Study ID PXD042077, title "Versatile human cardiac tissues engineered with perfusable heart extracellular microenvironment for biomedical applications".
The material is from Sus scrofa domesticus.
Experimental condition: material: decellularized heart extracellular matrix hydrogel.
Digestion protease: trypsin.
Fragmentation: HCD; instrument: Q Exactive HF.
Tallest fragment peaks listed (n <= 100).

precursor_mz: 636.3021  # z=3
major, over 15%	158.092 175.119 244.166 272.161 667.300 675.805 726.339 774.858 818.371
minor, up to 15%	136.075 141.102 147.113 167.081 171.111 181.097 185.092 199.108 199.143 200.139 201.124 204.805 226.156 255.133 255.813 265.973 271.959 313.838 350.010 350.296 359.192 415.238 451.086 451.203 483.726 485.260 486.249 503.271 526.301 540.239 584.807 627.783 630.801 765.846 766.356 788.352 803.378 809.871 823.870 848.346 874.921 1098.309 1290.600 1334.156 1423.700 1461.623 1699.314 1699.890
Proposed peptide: (+57.02)-TLSPTPSAEGYQDGRDR [75%]
Fragment annotation: 136.075 (immonium Y), 158.092 (y1-NH3), 167.081 (SP-H2O internal), 171.111 (PT-CO internal), 175.119 (y1), 181.097 (PT-H2O internal), 185.092 (SP internal), 199.108 (PT internal), 201.124 (LS internal), 244.166 (a2), 272.161 (b2), 359.192 (b3), 483.726 (y8++), 485.260 (y4-H2O), 486.249 (y4-NH3), 503.271 (y4), 667.300 (y12-NH3++), 675.805 (y12++), 726.339 (y13++), 765.846 (y14-H2O++), 766.356 (y14-NH3++), 774.858 (y14++), 809.871 (y15-NH3++), 818.371 (y15++), 874.921 (y16++)